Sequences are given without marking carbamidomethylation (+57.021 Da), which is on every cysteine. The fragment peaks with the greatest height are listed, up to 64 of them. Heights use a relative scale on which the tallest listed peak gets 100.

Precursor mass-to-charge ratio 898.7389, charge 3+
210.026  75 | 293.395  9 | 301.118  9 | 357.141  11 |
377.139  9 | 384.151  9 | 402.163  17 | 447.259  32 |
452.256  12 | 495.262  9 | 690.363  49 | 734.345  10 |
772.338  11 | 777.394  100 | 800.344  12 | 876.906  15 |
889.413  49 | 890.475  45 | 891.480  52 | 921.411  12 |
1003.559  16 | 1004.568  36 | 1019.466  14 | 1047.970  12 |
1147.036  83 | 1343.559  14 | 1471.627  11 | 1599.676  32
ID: ADNTPTGPVELGAQMDYAEHEGTYK
ID confidence: 90%
PTMs: none
Calculated mass: 2693.1915 Da
Intensity explained: 32%
Residues the ladder does not order: A1-N3, P5-T6, P8-V9, E10-L11, G12-A13, M15-E19, H20-K25
Identified fragments:
b3: 301.12
b4-H2O: 384.15
b4: 402.16
int(PTGPV): 452.26
y6: 734.35
y14++: 800.34
y16++: 921.41
y18++: 1019.47
y19++: 1047.97
y21++: 1147.04
y11: 1343.56
y12: 1471.63
y14: 1599.68

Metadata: Enzymatic digestion was performed using trypsin. Acquisition instrument: Q Exactive.